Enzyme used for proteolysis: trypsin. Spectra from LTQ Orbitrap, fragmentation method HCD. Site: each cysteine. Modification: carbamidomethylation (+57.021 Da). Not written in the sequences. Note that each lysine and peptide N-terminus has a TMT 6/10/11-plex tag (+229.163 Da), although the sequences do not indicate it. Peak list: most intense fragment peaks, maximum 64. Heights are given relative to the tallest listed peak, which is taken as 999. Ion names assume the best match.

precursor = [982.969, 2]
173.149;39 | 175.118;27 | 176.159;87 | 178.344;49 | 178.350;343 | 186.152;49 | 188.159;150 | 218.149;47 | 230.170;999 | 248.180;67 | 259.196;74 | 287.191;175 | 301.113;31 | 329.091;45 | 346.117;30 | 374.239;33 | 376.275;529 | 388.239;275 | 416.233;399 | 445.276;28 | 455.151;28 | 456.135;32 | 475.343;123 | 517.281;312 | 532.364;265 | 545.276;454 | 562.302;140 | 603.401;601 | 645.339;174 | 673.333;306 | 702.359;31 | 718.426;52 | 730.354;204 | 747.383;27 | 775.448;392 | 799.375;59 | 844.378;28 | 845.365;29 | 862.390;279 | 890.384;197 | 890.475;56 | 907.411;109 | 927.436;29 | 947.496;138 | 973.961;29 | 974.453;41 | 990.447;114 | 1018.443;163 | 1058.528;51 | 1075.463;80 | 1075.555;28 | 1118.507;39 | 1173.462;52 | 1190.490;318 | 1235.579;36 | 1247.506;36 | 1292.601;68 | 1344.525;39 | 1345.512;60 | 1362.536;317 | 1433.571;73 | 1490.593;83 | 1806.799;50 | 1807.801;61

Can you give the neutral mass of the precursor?
1963.923 Da = 2 × (m/z − 1.00728).

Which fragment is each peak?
[(376.275, "y1 +K"), (475.343, "y2 +V"), (532.364, "y3 +G"), (603.401, "y4 +A"), (718.426, "y5 +D"), (775.448, "y6 +G"), (890.475, "y7 +D"), (947.496, "y8 +G"), (1075.555, "y9 +Q"), (1235.579, "y10 +C"), (1292.601, "y11 +G"), (287.191, "b1 +G"), (416.233, "b2 +E"), (545.276, "b3 +E"), (673.333, "b4 +Q"), (730.354, "b5 +G"), (890.384, "b6 +C"), (1018.443, "b7 +Q"), (1075.463, "b8 +G"), (1190.490, "b9 +D"), (1247.506, "b10 +G"), (1362.536, "b11 +D"), (1433.571, "b12 +A"), (1490.593, "b13 +G"), (1058.528, "y9-17"), (1173.462, "b9-17"), (1344.525, "b11-18"), (1345.512, "b11-17"), (259.196, "a1"), (388.239, "a2"), (517.281, "a3"), (645.339, "a4"), (702.359, "a5"), (862.390, "a6"), (990.447, "a7"), (973.961, "prec-18^2"), (974.453, "prec-17^2"), (301.113, "int(QGD)"), (346.117, "int(QGC)"), (230.170, "whole tag")]

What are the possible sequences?
GEEQGCQGDGDAGVK
ID confidence: 0.99